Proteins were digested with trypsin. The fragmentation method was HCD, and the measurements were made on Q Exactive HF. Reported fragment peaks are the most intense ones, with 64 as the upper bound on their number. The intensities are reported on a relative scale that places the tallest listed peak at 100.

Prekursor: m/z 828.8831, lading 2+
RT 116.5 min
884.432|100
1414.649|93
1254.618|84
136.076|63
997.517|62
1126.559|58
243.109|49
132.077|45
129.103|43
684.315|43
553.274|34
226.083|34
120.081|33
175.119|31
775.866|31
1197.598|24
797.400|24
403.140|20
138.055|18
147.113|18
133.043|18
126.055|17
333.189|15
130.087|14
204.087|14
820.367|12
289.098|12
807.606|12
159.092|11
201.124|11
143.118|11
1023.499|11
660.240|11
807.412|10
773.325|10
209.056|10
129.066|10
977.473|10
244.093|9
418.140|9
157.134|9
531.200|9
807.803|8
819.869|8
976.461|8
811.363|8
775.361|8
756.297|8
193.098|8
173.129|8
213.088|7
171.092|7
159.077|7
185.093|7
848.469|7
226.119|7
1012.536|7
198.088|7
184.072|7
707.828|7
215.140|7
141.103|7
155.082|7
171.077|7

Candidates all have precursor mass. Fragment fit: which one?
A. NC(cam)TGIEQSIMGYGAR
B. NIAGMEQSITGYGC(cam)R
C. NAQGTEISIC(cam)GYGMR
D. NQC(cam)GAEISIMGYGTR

Pick D, NQC(cam)GAEISIMGYGTR.

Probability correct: 0.99
Annotation: 884.432 (y8); 1414.649 (y13); 1254.618 (y12); 136.076 (imm(Y)); 997.517 (y9); 1126.559 (y10); 243.109 (b2); 684.315 (y6); 553.274 (y5); 226.083 (b2-17); 175.119 (y1); 1197.598 (y11); 797.400 (y7); 403.140 (b3); 133.043 (imm(C(cam))); 333.189 (y3); 820.367 (precursor-17(2+)); 289.098 (int. QC(cam)); 201.124 (int. IS); 660.240 (b6); 773.325 (b7); 129.066 (int. GA); 418.140 (int. C(cam)GAE); 531.200 (b5); 819.869 (precursor-18(2+)); 756.297 (b7-17); 173.129 (int. IS-28); 159.077 (int. GT); 707.828 (y13(2+))